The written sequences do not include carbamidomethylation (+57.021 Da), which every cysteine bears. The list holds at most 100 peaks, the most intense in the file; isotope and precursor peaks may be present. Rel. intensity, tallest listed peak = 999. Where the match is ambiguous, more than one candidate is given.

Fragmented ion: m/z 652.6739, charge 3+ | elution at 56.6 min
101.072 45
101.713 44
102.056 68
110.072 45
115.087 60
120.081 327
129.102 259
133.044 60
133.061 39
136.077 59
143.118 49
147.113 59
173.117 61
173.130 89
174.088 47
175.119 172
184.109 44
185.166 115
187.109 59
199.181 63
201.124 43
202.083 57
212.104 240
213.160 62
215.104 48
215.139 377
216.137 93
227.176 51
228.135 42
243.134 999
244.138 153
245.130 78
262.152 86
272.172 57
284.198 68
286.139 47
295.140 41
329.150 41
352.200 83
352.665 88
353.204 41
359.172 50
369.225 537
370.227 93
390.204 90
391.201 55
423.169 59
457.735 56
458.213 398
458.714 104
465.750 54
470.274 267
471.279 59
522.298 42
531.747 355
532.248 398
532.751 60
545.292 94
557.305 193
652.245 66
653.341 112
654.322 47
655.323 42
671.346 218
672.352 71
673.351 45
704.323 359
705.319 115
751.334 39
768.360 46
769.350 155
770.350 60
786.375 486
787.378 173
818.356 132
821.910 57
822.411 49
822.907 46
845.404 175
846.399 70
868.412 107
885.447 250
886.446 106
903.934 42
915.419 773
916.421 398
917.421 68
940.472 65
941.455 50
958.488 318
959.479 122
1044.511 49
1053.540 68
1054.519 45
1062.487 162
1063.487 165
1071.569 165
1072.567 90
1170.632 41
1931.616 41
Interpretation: SKTIDQGDLLVDNSTPPR
P(correct): 99%
Molecular formula: C82H138N24O31 | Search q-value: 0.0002 | Precursor neutral mass: 1955.000 Da | Order taken from the database: S1-K2, T3-D5, Q6-D8
Labelled peaks: {"175.119": "y1", "272.172": "y2", "369.225": "y3", "470.274": "y4", "557.305": "y5", "671.346": "y6", "786.375": "y7", "885.447": "y8", "216.137": "b2", "545.292": "b5", "845.404": "b8", "958.488": "b9", "1071.569": "b10", "1170.632": "b11", "352.200": "y3-NH3", "654.322": "y6-NH3", "768.360": "y7-H2O", "769.350": "y7-NH3", "868.412": "y8-NH3", "940.472": "b9-H2O", "941.455": "b9-NH3", "286.139": "GDL internal", "101.072": "imm(Q)", "353.204": "y3-NH3 isotope", "370.227": "y3 isotope", "471.279": "y4 isotope", "672.352": "y6 isotope", "673.351": "y6 2nd isotope", "770.350": "y7-NH3 isotope", "787.378": "y7 isotope", "846.399": "b8 isotope", "886.446": "y8 isotope", "1072.567": "b10 isotope"}

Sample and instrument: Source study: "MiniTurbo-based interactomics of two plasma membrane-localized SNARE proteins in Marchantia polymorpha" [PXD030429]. Source species: Marchantia polymorpha. Streptavidin or Myc-Trap pulldown, on-bead trypsin digestion, stage-tip desalting; nanoLC C18 (EASY-nLC) coupled to Q Exactive (Plus), DDA Top10/Top15 HCD. The protease used was trypsin. Spectra were recorded on Q Exactive using HCD fragmentation.